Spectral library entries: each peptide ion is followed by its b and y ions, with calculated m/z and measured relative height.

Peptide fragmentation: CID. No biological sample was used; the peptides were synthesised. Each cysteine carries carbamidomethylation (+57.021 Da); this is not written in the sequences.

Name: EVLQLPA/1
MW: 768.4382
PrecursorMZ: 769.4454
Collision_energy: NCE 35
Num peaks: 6
342.202 3 b3
428.250 1 y4
470.261 8 b4
541.334 2 y5
583.345 100 b5
680.398 2 b6

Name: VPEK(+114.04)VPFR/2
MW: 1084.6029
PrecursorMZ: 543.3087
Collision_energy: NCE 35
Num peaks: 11
197.128 1 b2
326.171 1 b3
419.240 17 y3
445.248 2 y6^2
493.775 100 y7^2
518.309 7 y4
568.309 5 b4
667.377 10 b5
760.446 5 y5
889.489 8 y6
986.542 2 y7

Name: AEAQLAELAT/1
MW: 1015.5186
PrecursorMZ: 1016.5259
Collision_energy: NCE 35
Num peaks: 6
513.267 2 b5
584.304 5 b6
713.346 10 b7
816.446 1 y8
826.430 53 b8
897.468 100 b9

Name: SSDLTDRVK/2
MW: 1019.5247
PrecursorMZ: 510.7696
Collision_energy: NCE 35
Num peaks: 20
147.113 4 y1
175.071 13 b2
246.181 5 y2
290.098 44 b3
309.682 3 y5^2
366.224 36 y6^2
388.183 4 b7^2
402.282 72 y3
403.182 25 b4
423.738 55 y7^2
437.717 3 b8^2
467.254 36 y8^2
504.230 9 b5
517.309 19 y4
618.357 100 y5
619.257 39 b6
731.441 36 y6
775.358 17 b7
846.468 43 y7
874.427 49 b8

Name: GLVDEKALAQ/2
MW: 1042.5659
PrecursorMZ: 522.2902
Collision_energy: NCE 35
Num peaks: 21
171.113 8 b2
218.114 51 y2
270.181 19 b3
330.190 2 y6^2
331.198 6 y3
357.195 2 b7^2
385.208 9 b4
402.235 18 y4
413.737 8 b8^2
437.237 40 y8^2
449.256 5 b9^2
493.779 8 y9^2
514.251 71 b5
530.330 16 y5
642.346 20 b6
659.372 15 y6
713.383 8 b7
774.399 80 y7
826.467 100 b8
873.468 41 y8
897.504 70 b9

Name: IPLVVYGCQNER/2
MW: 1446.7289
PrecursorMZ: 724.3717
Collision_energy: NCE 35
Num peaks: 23
211.144 5 b2
324.228 6 b3
418.204 4 y3
423.297 16 b4
463.693 1 y7^2
513.227 2 y8^2
522.365 18 b5
546.263 4 y4
619.303 2 y10^2
667.830 32 y11^2
685.428 16 b6
706.294 13 y5
742.450 3 b7
763.315 71 y6
902.480 2 b8
926.378 100 y7
1025.447 79 y8
1030.539 2 b9
1124.515 26 y9
1144.582 1 b10
1237.599 12 y10
1273.625 3 b11
1334.652 2 y11

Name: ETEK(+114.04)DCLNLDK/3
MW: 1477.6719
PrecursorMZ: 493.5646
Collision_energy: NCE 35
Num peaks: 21
147.113 8 y1
231.098 2 b2
245.137 14 y4^2
262.140 48 y2
301.679 19 y5^2
359.156 10 b5^2
360.140 2 b3
375.224 44 y3
381.694 44 y6^2
439.208 78 y7^2
489.267 6 y4
552.735 3 b8^2
560.277 26 y8^2
602.278 100 b4
609.277 2 b9^2
624.798 21 y9^2
666.790 3 b10^2
675.322 3 y10^2
717.305 5 b5
762.381 19 y6
877.408 9 y7

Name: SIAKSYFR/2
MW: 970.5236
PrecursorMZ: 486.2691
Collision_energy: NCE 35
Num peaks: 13
175.119 5 y1
201.123 19 b2
272.160 6 b3
322.187 4 y2
350.692 12 y5^2
386.211 92 y6^2
400.255 3 b4
442.753 7 y7^2
572.283 100 y4
650.351 1 b6
700.378 36 y5
771.415 83 y6
797.419 4 b7

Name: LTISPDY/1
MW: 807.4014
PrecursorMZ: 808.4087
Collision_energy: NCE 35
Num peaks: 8
297.108 5 y2
394.161 100 y3
415.255 11 b4
481.193 37 y4
512.308 2 b5
594.277 9 y5
627.335 15 b6
695.325 2 y6

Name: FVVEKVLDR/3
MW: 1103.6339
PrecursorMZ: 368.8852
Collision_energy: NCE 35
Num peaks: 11
175.119 2 y1
247.144 18 b2
251.653 2 y4^2
290.146 2 y2
315.700 3 y5^2
380.222 2 y6^2
403.230 4 y3
429.756 100 y7^2
479.290 12 y8^2
502.298 2 y4
630.393 2 y5

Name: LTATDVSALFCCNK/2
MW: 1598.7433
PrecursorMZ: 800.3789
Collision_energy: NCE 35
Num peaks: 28
261.156 1 y2
387.224 8 b4
421.186 16 y3
456.707 5 y7^2
500.223 4 y8^2
502.251 8 b5
549.757 10 y9^2
581.217 62 y4
601.319 19 b6
607.271 2 y10^2
657.794 3 y11^2
688.351 10 b7
693.313 16 y12^2
728.285 88 y5
743.837 10 y13^2
759.388 31 b8
841.370 38 y6
872.472 31 b9
912.407 34 y7
999.439 100 y8
1019.541 19 b10
1098.507 25 y9
1179.571 8 b11
1213.534 15 y10
1314.582 13 y11
1339.602 5 b12
1385.619 8 y12
1453.645 9 b13

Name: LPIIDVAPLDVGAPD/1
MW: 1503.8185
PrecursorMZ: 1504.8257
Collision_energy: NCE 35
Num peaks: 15
552.339 2 b5
651.408 4 b6
722.445 12 b7
783.388 32 y8
819.497 3 b8
854.425 12 y9
932.582 5 b9
953.494 1 y10
1047.609 21 b10
1068.521 2 y11
1146.677 35 b11
1203.698 12 b12
1274.735 100 b13
1371.788 4 b14
1391.742 2 y14

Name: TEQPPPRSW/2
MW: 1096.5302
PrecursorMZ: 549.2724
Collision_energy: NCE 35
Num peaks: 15
205.097 1 y1
231.098 10 b2
292.129 3 y2
321.672 7 y5^2
359.156 26 b3
370.198 10 y6^2
434.227 21 y7^2
448.230 2 y3
456.209 4 b4
498.749 1 y8^2
642.336 11 y5
739.389 100 y6
806.416 2 b7
867.447 4 y7
893.448 2 b8

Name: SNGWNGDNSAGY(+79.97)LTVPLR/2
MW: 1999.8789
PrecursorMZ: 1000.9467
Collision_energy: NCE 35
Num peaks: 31
385.256 100 y3
445.183 2 b4
484.324 17 y4
535.276 3 y9^2
559.226 11 b5
578.792 2 y10^2
585.372 13 y5
616.247 4 b6
693.327 3 y12^2
698.456 26 y6
721.837 6 y13^2
731.274 5 b7
778.859 5 y14^2
845.317 5 b8
871.898 7 y15^2
900.409 20 y16^2
932.349 10 b9
941.486 12 y7
957.431 25 y17^2
1060.408 3 b11
1069.544 12 y9
1156.576 13 y10
1270.619 17 y11
1303.438 12 b12
1385.646 6 y12
1416.522 5 b13
1442.667 20 y13
1517.569 5 b14
1556.710 12 y14
1616.638 43 b15
1826.775 2 b17